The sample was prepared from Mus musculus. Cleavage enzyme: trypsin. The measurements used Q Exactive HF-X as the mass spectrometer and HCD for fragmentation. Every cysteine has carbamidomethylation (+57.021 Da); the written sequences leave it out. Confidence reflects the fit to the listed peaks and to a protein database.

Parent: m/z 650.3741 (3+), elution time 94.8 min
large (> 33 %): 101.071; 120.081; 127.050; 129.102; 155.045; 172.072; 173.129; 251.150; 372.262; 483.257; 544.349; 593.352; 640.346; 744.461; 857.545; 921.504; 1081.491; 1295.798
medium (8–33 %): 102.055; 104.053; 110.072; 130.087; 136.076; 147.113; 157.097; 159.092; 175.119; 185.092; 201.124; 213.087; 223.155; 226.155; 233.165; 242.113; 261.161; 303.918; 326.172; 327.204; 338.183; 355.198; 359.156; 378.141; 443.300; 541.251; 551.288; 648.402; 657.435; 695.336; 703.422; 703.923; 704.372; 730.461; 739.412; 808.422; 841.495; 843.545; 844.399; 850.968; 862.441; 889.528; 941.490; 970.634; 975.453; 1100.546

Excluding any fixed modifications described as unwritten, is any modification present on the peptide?
Negative.

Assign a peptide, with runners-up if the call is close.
{"GNPSGIQPDLLISLTAPKK": "near certain"}

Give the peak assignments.
imm(Q) (101.071), y1-H2O (129.102), y1-NH3 (130.087), y1 (147.113), b2-NH3 (155.045), b2 (172.072), PSG internal (242.113), PDL internal (326.172), PSGI internal (355.198), y3 (372.262), y4 (443.300), PSGIQ internal (483.257), y5 (544.349), y17+++ (593.352), y12++ (648.402), y6 (657.435), y13-H2O++ (703.422), y13-NH3++ (703.923), y7 (744.461), y8 (857.545), y17++ (889.528), y9 (970.634), y12 (1295.798)